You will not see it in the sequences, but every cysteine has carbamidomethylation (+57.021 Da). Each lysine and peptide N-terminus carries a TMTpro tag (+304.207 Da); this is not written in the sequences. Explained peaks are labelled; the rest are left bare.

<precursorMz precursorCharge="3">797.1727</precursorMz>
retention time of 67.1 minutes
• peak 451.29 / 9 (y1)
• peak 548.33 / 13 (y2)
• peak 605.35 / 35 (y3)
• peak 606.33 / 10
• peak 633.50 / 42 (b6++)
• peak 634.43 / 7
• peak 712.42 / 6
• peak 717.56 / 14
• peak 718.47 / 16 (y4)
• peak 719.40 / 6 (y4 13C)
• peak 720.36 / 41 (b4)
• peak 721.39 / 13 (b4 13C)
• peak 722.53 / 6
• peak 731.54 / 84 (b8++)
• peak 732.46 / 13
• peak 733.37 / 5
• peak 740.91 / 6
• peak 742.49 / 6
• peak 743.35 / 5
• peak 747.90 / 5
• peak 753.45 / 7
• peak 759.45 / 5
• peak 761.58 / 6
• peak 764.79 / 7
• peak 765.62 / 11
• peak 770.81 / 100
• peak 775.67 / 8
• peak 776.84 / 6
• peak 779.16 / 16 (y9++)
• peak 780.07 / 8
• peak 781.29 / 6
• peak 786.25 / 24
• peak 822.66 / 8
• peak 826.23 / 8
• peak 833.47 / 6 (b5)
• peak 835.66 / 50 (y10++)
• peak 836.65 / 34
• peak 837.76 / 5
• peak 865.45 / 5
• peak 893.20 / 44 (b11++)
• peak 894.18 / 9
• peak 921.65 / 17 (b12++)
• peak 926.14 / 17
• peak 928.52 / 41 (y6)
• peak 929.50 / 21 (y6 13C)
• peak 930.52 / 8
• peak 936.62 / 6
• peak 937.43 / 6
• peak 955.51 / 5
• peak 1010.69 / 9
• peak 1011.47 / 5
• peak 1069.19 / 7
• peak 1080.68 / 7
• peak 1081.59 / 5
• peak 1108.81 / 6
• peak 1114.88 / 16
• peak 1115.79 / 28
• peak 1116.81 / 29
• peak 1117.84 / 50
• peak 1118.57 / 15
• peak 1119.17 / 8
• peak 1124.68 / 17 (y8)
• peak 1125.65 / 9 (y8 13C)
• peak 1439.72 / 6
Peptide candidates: {"N(+0.98)VSNLKPVPLIGPK": "possible", "NVSN(+0.98)LKPVPLIGPK": "unlikely"}
Same sequence; the site is what is uncertain.
From protein: Saccharopine dehydrogenase-like oxidoreductase (SCCPDH, Q8NBX0)

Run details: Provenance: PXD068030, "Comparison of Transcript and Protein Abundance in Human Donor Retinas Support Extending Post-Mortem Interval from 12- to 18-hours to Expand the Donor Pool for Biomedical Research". organism=Homo sapiens. Recorded for this sample: material: retina (macular punch inferior to fovea); mixed in multiplex: post-mortem interval 12 h and 18 h, 7 donors; fraction: high pH fraction 35% acetonitrile. The digesting enzyme was trypsin. Acquisition details: instrument Orbitrap Eclipse, fragmentation CID. Fragments were measured at unit resolution, so match them within 0.5 m/z.